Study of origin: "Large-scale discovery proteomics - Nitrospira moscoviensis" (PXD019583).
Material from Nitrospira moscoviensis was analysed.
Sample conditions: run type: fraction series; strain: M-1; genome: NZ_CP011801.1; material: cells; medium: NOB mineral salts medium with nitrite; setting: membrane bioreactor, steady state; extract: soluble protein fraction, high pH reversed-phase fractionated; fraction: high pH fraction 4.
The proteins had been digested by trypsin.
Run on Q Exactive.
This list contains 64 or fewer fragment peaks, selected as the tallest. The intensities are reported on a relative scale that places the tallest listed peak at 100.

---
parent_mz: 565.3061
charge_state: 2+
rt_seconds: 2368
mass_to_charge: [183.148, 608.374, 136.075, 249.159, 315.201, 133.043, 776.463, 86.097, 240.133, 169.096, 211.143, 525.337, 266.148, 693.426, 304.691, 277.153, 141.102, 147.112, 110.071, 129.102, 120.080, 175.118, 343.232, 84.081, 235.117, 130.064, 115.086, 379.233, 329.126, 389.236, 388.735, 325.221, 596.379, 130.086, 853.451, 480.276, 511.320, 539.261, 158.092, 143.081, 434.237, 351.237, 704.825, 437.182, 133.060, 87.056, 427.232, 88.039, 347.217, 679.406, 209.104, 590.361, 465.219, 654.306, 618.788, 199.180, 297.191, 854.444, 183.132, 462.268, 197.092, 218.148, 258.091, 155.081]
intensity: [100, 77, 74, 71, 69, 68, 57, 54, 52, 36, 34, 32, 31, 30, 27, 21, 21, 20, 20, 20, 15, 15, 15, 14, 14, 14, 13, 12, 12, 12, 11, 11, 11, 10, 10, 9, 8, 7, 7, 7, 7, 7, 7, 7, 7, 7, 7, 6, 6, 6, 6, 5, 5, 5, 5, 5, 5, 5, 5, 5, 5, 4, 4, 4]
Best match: YLC(+57.02)PAPLPAK (prob. 0.99)
Formula: C53H84N12O13S
Precursor mass error: -2.2 ppm
Bonds covered: 7 of 9
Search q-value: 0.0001
Organism: Nitrospira moscoviensis
Neutral mass: 1128.598 Da
Fragment assignments: 84.081: imm(K-NH3) | 86.097: imm(L/I) | 129.102: y1-H2O | 130.086: y1-NH3 | 133.043: imm(C(cam)) | 136.075: imm(Y) | 147.112: y1 | 218.148: y2 | 249.159: a2 | 266.148: int(PAP) | 277.153: b2 | 297.191: y3-H2O | 315.201: y3 | 329.126: int(C(+57.02)PA) | 347.217: y7²⁺ | 379.233: int(PAPL) | 427.232: y8²⁺ | 437.182: b3 | 525.337: y5 | 596.379: y6 | 693.426: y7 | 853.451: y8